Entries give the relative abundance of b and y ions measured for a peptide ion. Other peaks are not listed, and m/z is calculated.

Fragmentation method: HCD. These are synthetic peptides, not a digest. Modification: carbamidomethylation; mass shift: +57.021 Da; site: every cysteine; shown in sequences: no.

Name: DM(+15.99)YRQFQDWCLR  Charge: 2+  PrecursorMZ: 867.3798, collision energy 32
175.119 ... 30.7% y1 | 263.070 ... 9.3% b2 | 288.203 ... 5.8% y2
448.234 ... 7.0% y3 | 582.234 ... 2.9% b4 | 634.313 ... 100.0% y4
654.817 ... 2.3% y9(2+) | 736.349 ... 13.8% y10(2+) | 749.340 ... 9.7% y5
809.866 ... 27.4% y11(2+) | 877.398 ... 10.0% y6 | 985.420 ... 4.9% b7
1024.467 ... 13.2% y7 | 1100.447 ... 20.3% b8 | 1152.526 ... 18.1% y8
1286.526 ... 3.0% b9

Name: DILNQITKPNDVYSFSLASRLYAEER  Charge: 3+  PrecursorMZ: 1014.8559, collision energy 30
175.119 ... 18.2% y1 | 229.118 ... 29.6% b2 | 304.162 ... 30.5% y2
342.202 ... 18.5% b3 | 433.204 ... 0.9% y3 | 456.245 ... 14.9% b4
584.304 ... 32.5% b5 | 667.305 ... 1.4% y5 | 697.388 ... 11.1% b6
780.389 ... 4.6% y6 | 798.436 ... 5.7% b7 | 846.423 ... 1.8% y14(2+)
895.957 ... 18.6% y15(2+) | 953.471 ... 4.1% y16(2+) | 1010.492 ... 12.2% y17(2+)
1010.523 ... 12.2% b18(2+) | 1059.019 ... 100.0% y18(2+) | 1123.066 ... 16.9% y19(2+)
1173.590 ... 46.2% y20(2+) | 1230.132 ... 15.2% y21(2+) | 1252.653 ... 3.6% b11
1294.161 ... 2.7% y22(2+) | 1294.675 ... 15.1% y11 | 1351.183 ... 5.4% y23(2+)

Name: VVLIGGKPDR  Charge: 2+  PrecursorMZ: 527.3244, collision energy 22
175.119 ... 12.8% y1 | 199.144 ... 32.2% b2 | 312.228 ... 45.7% b3
315.172 ... 2.2% y6(2+) | 371.714 ... 26.4% y7(2+) | 387.199 ... 10.0% y3
425.312 ... 13.2% b4 | 428.256 ... 100.0% y8(2+) | 477.790 ... 15.0% y9(2+)
482.334 ... 4.1% b5 | 515.294 ... 3.3% y4 | 539.355 ... 1.2% b6
572.315 ... 15.2% y5 | 629.337 ... 72.4% y6 | 667.450 ... 1.6% b7
742.421 ... 32.9% y7 | 855.505 ... 26.9% y8 | 879.530 ... 11.0% b9
954.573 ... 0.9% y9

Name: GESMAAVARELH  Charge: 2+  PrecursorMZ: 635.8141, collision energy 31
156.077 ... 100.0% y1 | 187.071 ... 26.6% b2 | 269.161 ... 16.8% y2
274.103 ... 53.6% b3 | 362.709 ... 0.9% y6(2+) | 398.227 ... 5.1% y7(2+)
405.144 ... 6.4% b4 | 433.746 ... 18.5% y8(2+) | 476.181 ... 7.5% b5
499.266 ... 17.2% y9(2+) | 501.737 ... 0.8% b10(2+) | 542.782 ... 48.1% y10(2+)
547.218 ... 8.0% b6 | 554.305 ... 13.1% y4 | 558.279 ... 0.7% b11(2+)
607.303 ... 4.7% y11(2+) | 625.342 ... 48.6% y5 | 646.286 ... 2.8% b7
724.410 ... 49.9% y6 | 795.447 ... 76.6% y7 | 866.484 ... 73.6% y8
873.425 ... 3.7% b9 | 997.525 ... 13.7% y9 | 1002.467 ... 16.9% b10
1084.557 ... 15.0% y10 | 1115.551 ... 37.7% b11